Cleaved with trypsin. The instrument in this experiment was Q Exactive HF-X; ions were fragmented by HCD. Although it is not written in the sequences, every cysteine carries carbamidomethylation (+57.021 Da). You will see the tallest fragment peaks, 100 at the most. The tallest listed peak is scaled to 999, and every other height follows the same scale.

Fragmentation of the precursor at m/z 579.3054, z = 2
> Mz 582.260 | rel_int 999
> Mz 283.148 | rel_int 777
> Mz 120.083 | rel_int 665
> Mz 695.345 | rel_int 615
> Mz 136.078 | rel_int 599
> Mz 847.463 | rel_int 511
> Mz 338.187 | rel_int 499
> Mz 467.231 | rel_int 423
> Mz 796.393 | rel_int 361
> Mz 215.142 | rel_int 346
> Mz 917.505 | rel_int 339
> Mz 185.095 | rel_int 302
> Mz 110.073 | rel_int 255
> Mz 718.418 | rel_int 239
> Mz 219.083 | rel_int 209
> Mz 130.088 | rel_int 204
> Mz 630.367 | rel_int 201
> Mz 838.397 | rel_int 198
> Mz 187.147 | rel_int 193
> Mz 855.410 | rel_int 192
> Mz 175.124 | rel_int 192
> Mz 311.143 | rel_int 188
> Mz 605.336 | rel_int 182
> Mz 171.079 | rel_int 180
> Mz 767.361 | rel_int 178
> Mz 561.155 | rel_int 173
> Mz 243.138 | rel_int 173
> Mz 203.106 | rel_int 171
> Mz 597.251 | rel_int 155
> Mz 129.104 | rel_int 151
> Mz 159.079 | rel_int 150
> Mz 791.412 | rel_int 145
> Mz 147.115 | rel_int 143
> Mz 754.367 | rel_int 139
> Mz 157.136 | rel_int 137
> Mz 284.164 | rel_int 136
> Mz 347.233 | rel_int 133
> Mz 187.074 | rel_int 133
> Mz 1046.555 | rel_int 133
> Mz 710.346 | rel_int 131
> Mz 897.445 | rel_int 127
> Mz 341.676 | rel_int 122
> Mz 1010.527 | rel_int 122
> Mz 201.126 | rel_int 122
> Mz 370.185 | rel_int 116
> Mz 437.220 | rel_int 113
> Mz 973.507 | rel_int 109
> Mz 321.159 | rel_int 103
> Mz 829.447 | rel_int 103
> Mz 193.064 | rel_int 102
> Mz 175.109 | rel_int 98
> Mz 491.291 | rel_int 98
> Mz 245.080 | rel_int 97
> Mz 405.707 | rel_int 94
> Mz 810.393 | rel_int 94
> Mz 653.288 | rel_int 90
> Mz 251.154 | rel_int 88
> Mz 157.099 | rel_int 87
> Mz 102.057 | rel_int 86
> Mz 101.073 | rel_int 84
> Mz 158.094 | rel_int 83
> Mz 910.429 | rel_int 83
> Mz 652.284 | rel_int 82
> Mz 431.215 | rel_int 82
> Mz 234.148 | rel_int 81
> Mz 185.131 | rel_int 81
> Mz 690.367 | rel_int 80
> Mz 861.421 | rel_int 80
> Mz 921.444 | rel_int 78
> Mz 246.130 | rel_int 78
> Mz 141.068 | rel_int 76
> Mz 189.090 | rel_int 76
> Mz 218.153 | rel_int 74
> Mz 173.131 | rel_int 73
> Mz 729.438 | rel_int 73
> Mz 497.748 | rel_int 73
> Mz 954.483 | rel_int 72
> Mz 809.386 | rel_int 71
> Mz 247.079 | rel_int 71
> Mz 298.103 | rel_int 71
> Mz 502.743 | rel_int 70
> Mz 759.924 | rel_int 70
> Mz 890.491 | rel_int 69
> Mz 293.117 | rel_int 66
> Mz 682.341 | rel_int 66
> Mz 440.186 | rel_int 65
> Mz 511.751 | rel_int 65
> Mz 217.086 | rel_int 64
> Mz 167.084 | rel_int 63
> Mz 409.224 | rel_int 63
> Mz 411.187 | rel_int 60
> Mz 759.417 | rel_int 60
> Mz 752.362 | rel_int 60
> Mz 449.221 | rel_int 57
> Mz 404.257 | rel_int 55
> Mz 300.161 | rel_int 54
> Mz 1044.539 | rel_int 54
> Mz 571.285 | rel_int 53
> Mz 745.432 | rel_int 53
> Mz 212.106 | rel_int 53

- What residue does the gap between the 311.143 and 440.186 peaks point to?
  The spacing comes out at 129.043. That corresponds to glutamate (E), residue mass 129.043.

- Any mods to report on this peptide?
  No modifications to list.

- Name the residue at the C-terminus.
  That is lysine (K).

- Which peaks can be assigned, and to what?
  147.12 y1
347.23 y3
404.26 y4
491.29 y5
605.34 y6
718.42 y7
847.46 y8
1010.53 y9
311.14 b2
440.19 b3
129.10 y1-H2O
130.09 y1-NH3
829.45 y8-H2O
283.15 a2
102.06 immonium E
120.08 immonium F
136.08 immonium Y

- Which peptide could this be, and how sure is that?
  - FYELNSGSIK - 99%
Probably co-isolated: GELHCIGATTLDEYR (3+), giving b2 187.07, b3 300.16, y2 338.19, b4 437.22, y3 467.23, y4 582.26, b5 597.25, y5 695.35, b7 767.36, y6 796.39, b8 838.40, y7 897.45